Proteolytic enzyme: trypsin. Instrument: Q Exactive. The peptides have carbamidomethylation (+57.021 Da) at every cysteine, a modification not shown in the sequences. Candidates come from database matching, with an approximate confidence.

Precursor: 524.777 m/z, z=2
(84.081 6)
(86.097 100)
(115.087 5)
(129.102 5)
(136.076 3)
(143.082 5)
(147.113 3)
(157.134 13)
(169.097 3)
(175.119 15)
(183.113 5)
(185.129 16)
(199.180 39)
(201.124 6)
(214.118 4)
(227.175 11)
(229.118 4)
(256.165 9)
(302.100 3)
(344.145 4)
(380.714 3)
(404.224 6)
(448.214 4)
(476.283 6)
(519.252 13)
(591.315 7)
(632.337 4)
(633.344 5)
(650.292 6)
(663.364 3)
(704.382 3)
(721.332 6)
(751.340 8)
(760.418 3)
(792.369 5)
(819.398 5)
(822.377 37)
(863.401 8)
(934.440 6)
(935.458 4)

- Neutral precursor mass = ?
  It is 1047.539 Da, since (m/z − 1.00728) × 2 gives that value.

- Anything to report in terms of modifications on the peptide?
  The answer is no.

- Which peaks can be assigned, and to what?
  86.097  imm. L/I
157.134  int IA-CO
175.119  y1
183.113  int TV-H2O
185.129  int IA
199.180  a2
201.124  int TV
227.175  b2
476.283  y4
591.315  y5
751.340  y6
822.377  y7
935.458  y8

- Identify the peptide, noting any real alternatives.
  LIACDTTVR
Posterior probability: 0.99
Other possibilities: none
Probably mixed in: LDDALAASDR, 2+, precursor 523.76. Ions: b2 229.118, b3 344.145, y4 448.214, y5 519.252, y6 632.337